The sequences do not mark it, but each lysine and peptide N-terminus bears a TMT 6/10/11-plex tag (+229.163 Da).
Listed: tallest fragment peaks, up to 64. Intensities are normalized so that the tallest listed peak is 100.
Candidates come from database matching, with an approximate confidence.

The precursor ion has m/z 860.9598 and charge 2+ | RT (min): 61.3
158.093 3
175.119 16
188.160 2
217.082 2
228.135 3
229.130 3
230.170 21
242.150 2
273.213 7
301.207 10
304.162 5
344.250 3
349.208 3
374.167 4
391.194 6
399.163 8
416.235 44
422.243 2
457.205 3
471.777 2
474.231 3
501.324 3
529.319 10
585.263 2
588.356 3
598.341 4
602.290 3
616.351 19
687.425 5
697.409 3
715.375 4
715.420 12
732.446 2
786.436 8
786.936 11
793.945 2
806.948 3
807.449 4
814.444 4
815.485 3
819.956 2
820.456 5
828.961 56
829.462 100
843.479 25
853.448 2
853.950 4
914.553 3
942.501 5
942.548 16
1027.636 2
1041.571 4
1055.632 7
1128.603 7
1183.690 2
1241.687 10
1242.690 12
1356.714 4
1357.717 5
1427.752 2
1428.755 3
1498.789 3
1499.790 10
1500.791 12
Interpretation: ADLSVQVIQM(+15.99)SER
Certainty: confident, 99%
Formula: C69[13C]4H126N19[15N]O25S
Error: +1.3 ppm
Matched intensity: 81%
Bond coverage: 12 of 12
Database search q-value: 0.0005
Species: Drosophila melanogaster
Measured neutral mass: 1719.905 Da
Peak identities:
158.093 3 y1-NH3
175.119 16 y1
188.160 2 ?
217.082 2 ?
228.135 3 ?
229.130 3 ?
230.170 21 intact tag
242.150 2 ?
273.213 7 a1
301.207 10 b1
304.162 5 y2
344.250 3 ?
349.208 3 ?
374.167 4 y3-NH3
391.194 6 y3
399.163 8 ?
416.235 44 b2
422.243 2 ?
457.205 3 ?
471.777 2 ?
474.231 3 y4-CH4SO
501.324 3 a3
529.319 10 b3
585.263 2 ?
588.356 3 a4
598.341 4 b4-H2O
602.290 3 y5-CH4SO
616.351 19 b4
687.425 5 a5
697.409 3 b5-H2O
715.375 4 y6-CH4SO
715.420 12 b5
732.446 2 ?
786.436 8 ?
786.936 11 ?
793.945 2 ?
806.948 3 ?
807.449 4 ?
814.444 4 y7-CH4SO
815.485 3 a6
819.956 2 ?
820.456 5 ?
828.961 56 precursor-CH4SO++
829.462 100 precursor-CH4SO++ iso1
843.479 25 b6
853.448 2 ?
853.950 4 ?
914.553 3 a7
942.501 5 y8-CH4SO
942.548 16 b7
1027.636 2 a8
1041.571 4 y9-CH4SO
1055.632 7 b8
1128.603 7 y10-CH4SO
1183.690 2 b9
1241.687 10 y11-CH4SO
1242.690 12 y11-CH4SO iso1
1356.714 4 y12-CH4SO
1357.717 5 y12-CH4SO iso1
1427.752 2 ?
1428.755 3 ?
1498.789 3 ?
1499.790 10 ?
1500.791 12 ?

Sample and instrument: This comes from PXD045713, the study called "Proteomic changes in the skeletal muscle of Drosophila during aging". Origin (species): Drosophila melanogaster. Sample conditions: run type: fraction series; strain: w1118; material: thorax (skeletal muscle), male; mixed conditions: age 1 week and 8 weeks; fraction: 14. The protease used was trypsin. MS2 spectra: HCD, acquired on Orbitrap Fusion.